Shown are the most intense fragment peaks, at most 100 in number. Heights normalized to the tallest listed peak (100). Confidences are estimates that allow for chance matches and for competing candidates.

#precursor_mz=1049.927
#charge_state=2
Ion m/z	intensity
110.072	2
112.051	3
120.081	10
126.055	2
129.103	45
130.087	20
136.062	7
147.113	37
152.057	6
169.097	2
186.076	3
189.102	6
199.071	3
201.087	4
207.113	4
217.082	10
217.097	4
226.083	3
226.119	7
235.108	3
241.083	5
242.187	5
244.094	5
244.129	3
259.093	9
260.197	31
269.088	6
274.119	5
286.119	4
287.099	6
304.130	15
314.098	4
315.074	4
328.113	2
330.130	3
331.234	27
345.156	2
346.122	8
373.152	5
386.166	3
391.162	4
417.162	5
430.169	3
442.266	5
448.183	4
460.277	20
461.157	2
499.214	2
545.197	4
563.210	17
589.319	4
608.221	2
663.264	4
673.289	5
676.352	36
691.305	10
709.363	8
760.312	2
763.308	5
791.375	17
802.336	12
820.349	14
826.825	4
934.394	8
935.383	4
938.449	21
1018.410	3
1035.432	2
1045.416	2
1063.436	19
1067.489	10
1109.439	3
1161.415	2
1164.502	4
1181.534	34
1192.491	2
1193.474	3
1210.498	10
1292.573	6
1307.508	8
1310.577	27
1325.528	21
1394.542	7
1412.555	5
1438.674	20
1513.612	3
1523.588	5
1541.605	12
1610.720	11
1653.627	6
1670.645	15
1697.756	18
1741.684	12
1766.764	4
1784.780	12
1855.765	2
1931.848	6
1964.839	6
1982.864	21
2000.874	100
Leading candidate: S[Phospho]FSSGDKENEFDSEEALK (prob. 85%); alternatively SFS[Phospho]SGDKENEFDSEEALK (prob. 10%)
Same sequence; the site is what is uncertain.
Mods: phosphorylation on S1
Formula: C85H128N21O39P
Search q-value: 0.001
Measured neutral mass: 2097.839 Da
Order taken from the database: G5-D6
Annotated peaks for the first candidate: 120.081 -> immonium F, 129.103 -> y(1)-18, 130.087 -> y(1)-17, 147.113 -> y(1), 199.071 -> int SE-18, 201.087 -> int EA, 207.113 -> int FS-28, 217.082 -> int SE, 217.097 -> b(2)-98, 226.083 -> int EN-18, 235.108 -> int FS, 241.083 -> int EE-18, 242.187 -> y(2)-18, 244.094 -> int EN, 244.129 -> int DK, 259.093 -> int EE, 260.197 -> y(2), 304.130 -> b(3)-98, 315.074 -> b(2), 328.113 -> int SEE-18, 330.130 -> int EEA, 331.234 -> y(3), 346.122 -> int SEE, 391.162 -> b(4)-98, 417.162 -> int SEEA, 442.266 -> y(4)-18, 448.183 -> b(5)-98, 460.277 -> y(4), 563.210 -> b(6)-98, 589.319 -> y(5), 663.264 -> b(12)-98^2+, 676.352 -> y(6), 691.305 -> b(7)-98, 791.375 -> y(7), 820.349 -> b(8)-98, 934.394 -> b(9)-98, 938.449 -> y(8), 1063.436 -> b(10)-98, 1067.489 -> y(9), 1161.415 -> b(10), 1164.502 -> y(10)-17, 1181.534 -> y(10), 1210.498 -> b(11)-98, 1292.573 -> y(11)-18, 1310.577 -> y(11), 1325.528 -> b(12)-98, 1412.555 -> b(13)-98, 1438.674 -> y(12), 1541.605 -> b(14)-98, 1610.720 -> y(14), 1670.645 -> b(15)-98, 1697.756 -> y(15), 1741.684 -> b(16)-98, 1766.764 -> y(16)-18, 1784.780 -> y(16), 1931.848 -> y(17)

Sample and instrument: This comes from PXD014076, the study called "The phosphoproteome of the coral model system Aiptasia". Origin (species): Exaiptasia diaphana. Sample conditions: material: whole anemones; extract: TiO2 phosphopeptide enrichment after high pH fractionation. The protein sample was treated with trypsin for digestion. Fragment m/z values are singly charged equivalents where a charge could be assigned, and as recorded otherwise.